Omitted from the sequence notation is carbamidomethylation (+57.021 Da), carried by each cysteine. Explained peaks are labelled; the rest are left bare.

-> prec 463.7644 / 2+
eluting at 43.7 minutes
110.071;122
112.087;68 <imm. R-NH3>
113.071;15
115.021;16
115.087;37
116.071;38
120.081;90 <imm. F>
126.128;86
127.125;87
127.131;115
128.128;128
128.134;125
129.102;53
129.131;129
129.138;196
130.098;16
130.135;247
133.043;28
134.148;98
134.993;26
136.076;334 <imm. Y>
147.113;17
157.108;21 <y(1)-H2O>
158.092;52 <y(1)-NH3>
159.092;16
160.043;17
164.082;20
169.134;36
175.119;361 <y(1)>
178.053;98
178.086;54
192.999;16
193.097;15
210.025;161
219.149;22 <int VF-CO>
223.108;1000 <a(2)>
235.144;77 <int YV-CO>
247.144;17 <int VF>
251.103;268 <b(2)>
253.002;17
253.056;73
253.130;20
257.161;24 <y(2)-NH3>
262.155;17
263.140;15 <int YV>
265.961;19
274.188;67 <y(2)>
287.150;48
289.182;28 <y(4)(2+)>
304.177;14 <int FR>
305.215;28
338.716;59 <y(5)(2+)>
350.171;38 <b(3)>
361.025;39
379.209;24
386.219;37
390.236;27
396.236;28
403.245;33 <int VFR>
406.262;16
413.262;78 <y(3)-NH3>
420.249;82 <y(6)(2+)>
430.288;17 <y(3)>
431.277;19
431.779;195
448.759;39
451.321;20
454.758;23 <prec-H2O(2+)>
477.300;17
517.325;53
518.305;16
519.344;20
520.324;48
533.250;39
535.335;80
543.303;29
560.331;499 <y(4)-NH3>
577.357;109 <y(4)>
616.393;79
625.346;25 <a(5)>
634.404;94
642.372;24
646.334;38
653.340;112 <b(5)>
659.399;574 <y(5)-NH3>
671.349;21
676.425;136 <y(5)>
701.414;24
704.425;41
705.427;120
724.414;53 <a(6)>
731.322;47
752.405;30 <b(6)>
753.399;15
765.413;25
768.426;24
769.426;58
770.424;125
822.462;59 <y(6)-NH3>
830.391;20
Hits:
  SYVFRVR (near certain)
Modifications: none; Formula: C43H67N13O10; Error: +0.9 ppm; Intensity explained: 54%; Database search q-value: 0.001; Order not fixed by the main ion series: none

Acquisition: Species in the dataset: Acyrthosiphon pisum and Mus musculus. The sample: material: tissue membrane protein fraction (pooled TMT mix of six tissues); tmt channels: kidney, heart, brain, liver, brown adipose tissue, white adipose tissue (2 replicates each), tissue mixture; extract: SDC-ACE enriched de-palmitoylated peptides; method: TMTpro labelling, high pH RP fractionation, Orbitrap Exploris 480, HCD; fraction: high pH fraction 02. The enzyme used for digestion was trypsin. The fragments were produced by HCD.